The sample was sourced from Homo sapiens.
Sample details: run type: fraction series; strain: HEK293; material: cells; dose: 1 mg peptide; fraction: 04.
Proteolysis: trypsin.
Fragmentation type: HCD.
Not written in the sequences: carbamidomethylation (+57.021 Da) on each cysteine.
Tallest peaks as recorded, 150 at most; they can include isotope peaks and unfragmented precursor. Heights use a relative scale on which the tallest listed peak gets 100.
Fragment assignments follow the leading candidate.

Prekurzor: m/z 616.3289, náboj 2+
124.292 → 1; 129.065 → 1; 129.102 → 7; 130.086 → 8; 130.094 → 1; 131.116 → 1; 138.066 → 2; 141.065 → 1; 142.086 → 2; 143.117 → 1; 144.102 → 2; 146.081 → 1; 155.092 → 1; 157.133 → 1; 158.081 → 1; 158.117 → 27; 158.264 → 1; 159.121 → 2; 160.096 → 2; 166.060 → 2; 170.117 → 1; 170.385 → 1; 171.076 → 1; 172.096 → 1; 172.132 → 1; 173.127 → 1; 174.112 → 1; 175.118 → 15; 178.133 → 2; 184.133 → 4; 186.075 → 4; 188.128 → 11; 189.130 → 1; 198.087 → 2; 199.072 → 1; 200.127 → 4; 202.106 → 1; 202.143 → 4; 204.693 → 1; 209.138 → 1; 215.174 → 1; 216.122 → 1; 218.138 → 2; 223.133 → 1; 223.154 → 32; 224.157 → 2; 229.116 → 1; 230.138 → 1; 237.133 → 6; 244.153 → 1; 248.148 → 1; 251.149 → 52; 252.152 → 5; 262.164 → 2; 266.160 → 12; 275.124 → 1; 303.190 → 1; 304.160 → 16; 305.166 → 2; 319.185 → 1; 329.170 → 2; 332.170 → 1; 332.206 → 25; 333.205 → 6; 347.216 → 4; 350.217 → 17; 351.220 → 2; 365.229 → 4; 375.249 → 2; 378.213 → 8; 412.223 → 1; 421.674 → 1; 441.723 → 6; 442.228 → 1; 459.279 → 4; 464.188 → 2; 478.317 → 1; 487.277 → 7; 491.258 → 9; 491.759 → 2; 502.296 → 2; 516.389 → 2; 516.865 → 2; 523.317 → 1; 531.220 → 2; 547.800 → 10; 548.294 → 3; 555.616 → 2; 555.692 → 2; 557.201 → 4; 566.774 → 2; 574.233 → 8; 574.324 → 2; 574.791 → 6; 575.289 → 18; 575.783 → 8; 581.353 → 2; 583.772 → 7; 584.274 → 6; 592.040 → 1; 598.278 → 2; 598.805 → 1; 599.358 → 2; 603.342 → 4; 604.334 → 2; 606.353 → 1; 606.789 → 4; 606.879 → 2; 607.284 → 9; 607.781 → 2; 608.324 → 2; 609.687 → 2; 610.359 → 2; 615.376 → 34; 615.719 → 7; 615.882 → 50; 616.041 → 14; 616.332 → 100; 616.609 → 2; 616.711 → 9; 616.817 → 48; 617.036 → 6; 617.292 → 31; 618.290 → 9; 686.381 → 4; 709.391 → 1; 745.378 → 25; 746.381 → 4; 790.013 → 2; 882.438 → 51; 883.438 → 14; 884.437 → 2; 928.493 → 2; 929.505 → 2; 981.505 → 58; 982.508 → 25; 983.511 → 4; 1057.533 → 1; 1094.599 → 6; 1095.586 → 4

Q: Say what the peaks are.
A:
m/z 616.332: precursor++
m/z 981.505: y8
m/z 251.149: b2
m/z 882.438: y7
m/z 223.154: a2
m/z 745.378: y6
m/z 332.206: b3-H2O
m/z 982.508: y8 isotope
m/z 350.217: b3
m/z 304.160: y2
m/z 175.118: y1
m/z 883.438: y7 isotope
m/z 266.160: int. HK
m/z 547.800: y9++
m/z 491.258: y8++
m/z 487.277: b4
m/z 1094.599: y9
m/z 237.133: int. VH
m/z 441.723: y7++
m/z 252.152: b2 isotope
m/z 746.381: y6 isotope
m/z 983.511: y8 2nd isotope
m/z 365.229: int. VHK
m/z 459.279: a4
m/z 928.493: b8
m/z 224.157: a2 isotope
m/z 884.437: y7 2nd isotope
m/z 351.220: b3 isotope
m/z 305.166: y2 isotope
m/z 491.759: y8++ isotope
m/z 1057.533: b9
m/z 442.228: int. KPSE
m/z 209.138: int. VH-CO

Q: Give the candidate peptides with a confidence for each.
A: HLVHKPSEER
Confidence in the match: 98%